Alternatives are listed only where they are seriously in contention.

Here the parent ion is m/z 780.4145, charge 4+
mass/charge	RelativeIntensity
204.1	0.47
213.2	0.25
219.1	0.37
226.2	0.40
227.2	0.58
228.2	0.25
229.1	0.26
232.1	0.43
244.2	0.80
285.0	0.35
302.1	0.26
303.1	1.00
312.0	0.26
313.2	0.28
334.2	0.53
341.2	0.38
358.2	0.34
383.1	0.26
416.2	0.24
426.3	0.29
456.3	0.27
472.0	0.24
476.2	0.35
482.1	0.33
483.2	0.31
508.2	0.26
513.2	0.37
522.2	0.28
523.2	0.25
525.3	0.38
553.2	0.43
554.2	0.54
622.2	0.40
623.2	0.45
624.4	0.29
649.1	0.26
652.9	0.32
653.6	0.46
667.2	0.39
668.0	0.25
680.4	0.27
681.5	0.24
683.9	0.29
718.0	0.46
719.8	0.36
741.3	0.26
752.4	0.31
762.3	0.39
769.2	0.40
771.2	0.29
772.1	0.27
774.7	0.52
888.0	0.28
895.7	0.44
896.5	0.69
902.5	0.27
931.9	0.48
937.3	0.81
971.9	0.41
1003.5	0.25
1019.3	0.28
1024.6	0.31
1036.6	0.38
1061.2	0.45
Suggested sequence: VVISGGGDTAVDWANELEPIAASVTVVHRR
P(correct): 90%
Modified residues: none | Elemental formula: C136H220N40O44 | Theoretical neutral mass: 3117.6207 Da | Precursor mass error: +2.6 ppm | Share of listed intensity explained: 8% | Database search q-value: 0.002 | Protein match: Ferredoxin--NADP reductase 1 (ycgT, O31475) | Location: 158-187 | Measured neutral mass: 3117.629 Da | Order not fixed by the main ion series: V1-G5, G7-W13, A14-A21, A22-R30
Peak labels:
| m/z | ion |
|---|---|
| 931.9 | y_17++ |
| 513.2 | b_6 |
| 1024.6 | y_9 |
| 313.2 | y_2-H2O |
| 456.3 | b_5 |
| 1003.5 | b_20-H2O++ |

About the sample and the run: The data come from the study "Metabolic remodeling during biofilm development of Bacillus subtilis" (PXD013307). Origin (species): Bacillus subtilis subsp. subtilis NCIB 3610 = ATCC 6051 = DSM 10. The sample: strain: NCIB 3610; material: pellicle biofilm cells; time: 28 h. Peptides were generated by digestion with trypsin. Fragmentation was done with HCD. Fragment tolerance: 0.5 m/z.